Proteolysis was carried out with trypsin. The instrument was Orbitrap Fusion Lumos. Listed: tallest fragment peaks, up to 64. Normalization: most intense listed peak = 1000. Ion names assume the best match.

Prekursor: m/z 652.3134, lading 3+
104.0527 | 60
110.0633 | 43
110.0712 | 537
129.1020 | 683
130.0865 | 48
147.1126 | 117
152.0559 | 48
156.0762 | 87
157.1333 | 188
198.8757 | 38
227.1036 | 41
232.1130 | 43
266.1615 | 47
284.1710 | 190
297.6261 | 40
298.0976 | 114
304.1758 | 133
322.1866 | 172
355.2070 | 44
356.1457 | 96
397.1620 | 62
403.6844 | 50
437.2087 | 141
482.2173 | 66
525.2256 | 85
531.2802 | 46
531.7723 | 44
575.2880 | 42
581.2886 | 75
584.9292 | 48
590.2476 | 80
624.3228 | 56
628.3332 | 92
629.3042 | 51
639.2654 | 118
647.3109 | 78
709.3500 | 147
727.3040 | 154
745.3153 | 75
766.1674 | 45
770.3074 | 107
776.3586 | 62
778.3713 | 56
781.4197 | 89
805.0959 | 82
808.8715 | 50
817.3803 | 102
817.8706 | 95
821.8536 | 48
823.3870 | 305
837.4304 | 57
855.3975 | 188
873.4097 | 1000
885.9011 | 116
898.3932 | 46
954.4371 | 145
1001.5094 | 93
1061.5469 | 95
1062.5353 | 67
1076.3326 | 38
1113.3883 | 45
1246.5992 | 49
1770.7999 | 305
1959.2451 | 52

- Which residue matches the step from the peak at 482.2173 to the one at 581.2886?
  A difference of 99.0713 is observed; it matches valine (V), residue mass 99.0684.

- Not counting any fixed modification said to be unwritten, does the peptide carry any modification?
  Yes, the peptide has carbamidomethylation on C4.

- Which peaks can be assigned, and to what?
  873.41 (y7) | 129.10 (y1-18) | 110.07 (imm. H) | 823.39 (b7) | 1770.80 (y14) | 284.17 (y2) | 855.40 (y7-18) | 157.13 (a2) | 322.19 (b3) | 727.30 (internal PEEYAH) | 709.35 (b6) | 954.44 (b8) | 437.21 (y7^2) | 304.18 (b3-18) | 147.11 (y1) | 885.90 (y14^2) | 298.10 (internal HC(cam)) | 817.38 (y13^2) | 356.15 (internal PEE) | 1001.51 (y8) | 525.23 (internal HC(cam)VQ) | 590.25 (internal PEEYA) | 647.31 (y5) | 581.29 (b5) | 482.22 (b4) | 397.16 (internal HC(cam)V) | 776.36 (y6) | 104.05 (imm. M) | 629.30 (y5-18) | 808.87 (y13-17^2) | 403.68 (b7-17^2) | 1246.60 (y10) | 130.09 (y1-17) | 266.16 (y2-18) | 355.21 (y3) | 227.10 (internal PE)

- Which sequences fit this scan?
  #1 AIHC(cam)VQNMKPEEYAHK, 0.99

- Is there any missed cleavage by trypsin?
  It has none.

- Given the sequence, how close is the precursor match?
  The deviation from the calculated m/z of 652.3136 is -0.3 ppm.

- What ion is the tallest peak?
  m/z 873.4097: y7, the last 7 residues (PEEYAHK), charge 1+.

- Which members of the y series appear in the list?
  y1, y2, y3, y5, y6, y7, y8, y10, y13 and y14.